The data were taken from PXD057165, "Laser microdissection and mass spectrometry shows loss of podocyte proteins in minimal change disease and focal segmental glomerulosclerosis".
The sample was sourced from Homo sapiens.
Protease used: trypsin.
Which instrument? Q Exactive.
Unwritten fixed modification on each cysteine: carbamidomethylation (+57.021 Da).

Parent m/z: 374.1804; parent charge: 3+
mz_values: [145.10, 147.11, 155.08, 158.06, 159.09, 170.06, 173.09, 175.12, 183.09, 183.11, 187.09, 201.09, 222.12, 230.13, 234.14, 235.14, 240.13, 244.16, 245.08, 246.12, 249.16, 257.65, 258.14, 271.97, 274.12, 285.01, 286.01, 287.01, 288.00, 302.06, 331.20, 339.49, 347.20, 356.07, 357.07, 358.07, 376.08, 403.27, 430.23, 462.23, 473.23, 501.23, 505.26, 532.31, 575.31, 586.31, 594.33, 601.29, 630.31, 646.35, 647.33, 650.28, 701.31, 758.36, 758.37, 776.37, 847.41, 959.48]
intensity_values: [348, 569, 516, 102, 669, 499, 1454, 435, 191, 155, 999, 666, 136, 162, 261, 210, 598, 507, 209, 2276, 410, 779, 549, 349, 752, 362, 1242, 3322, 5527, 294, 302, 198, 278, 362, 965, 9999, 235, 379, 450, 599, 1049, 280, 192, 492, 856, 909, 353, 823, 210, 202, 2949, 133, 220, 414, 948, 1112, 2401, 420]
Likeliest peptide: SWAEDEKQK
ID confidence: secure, 99%
Other contenders: none
Mods: none; Bond coverage: 6 of 8; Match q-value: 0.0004; Protein match: Laminin subunit beta-2 (LAMB2, P55268); Location: 1595-1603; Residues the ladder does not order: S1-W2, K7-Q8
Ion assignments: y1+ at 147.11; y3+ at 403.27; y4+ at 532.31; y5+ at 647.33; y6+ at 776.37; y7+ at 847.41; b2+ at 274.12; y2-NH3+ at 258.14; y4-H2O++ at 257.65; y5-NH3+ at 630.31; y6-H2O+ at 758.37; a2+ at 246.12; int DEKQ at 501.23; imm. W at 159.09